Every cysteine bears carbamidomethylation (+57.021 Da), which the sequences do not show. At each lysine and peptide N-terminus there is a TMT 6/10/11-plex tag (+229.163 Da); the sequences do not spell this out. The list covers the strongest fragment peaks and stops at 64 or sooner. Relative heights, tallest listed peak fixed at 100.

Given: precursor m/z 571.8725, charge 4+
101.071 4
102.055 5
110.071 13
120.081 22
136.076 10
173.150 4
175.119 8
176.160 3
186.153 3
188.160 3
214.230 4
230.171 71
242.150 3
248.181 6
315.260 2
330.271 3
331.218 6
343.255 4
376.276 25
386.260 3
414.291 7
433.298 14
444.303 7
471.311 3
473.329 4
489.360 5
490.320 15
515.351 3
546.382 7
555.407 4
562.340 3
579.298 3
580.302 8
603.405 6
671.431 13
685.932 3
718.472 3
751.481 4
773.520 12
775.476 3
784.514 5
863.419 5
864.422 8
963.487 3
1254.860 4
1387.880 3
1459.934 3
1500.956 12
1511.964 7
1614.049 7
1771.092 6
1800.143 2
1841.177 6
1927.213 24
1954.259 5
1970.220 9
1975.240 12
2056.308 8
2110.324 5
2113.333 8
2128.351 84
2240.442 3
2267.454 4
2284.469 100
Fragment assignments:
* 376.276 = y1 +K
* 773.520 = y4 +IQR
* 1387.880 = y7 +KQE
* 1500.956 = y8 +I
* 1614.049 = y9 +L
* 1841.177 = y11 +QV
* 1954.259 = y12 +L
* 331.218 = b1 +T
* 444.303 = b2 +L
* 671.431 = b4 +QV
* 784.514 = b5 +L
* 1254.860 = b7 +IK
* 1511.964 = b9 +QE
* 515.351 = y2-NH3
* 685.932 = y7-NH3^2+
* 2284.469 = prec
* 101.071 = imm(Q)
* 102.055 = imm(E)
* 230.171 = whole tag
Putative IDs:
#1 TLQVLIKQEIQRK | almost certain, 99%
Mods: only the fixed ones | Elemental formula: C95[13C]12H189N24[15N]3O26 | Error: -0.1 ppm | Intensity explained: 45% | Cleavages seen: 8 of 12 | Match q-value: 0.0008 | Observed mass: 2283.461 Da

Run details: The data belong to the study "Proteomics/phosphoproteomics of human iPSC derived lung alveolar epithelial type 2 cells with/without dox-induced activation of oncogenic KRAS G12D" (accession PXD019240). Organism: Homo sapiens. Recorded for this sample: strain: iPSC line with NKX2-1 GFP and SFTPC tdTomato reporters; material: iPSC-derived alveolar epithelial type 2 cells; genotype: doxycycline-inducible KRAS G12D in AAVS1; extract: whole proteome; tmt mix: doxycycline vs vehicle. Proteolysis was carried out with trypsin. The instrument in this experiment was Q Exactive HF-X. The peak lists were processed by MaxQuant, which moves fragments of known charge to their 1+ m/z.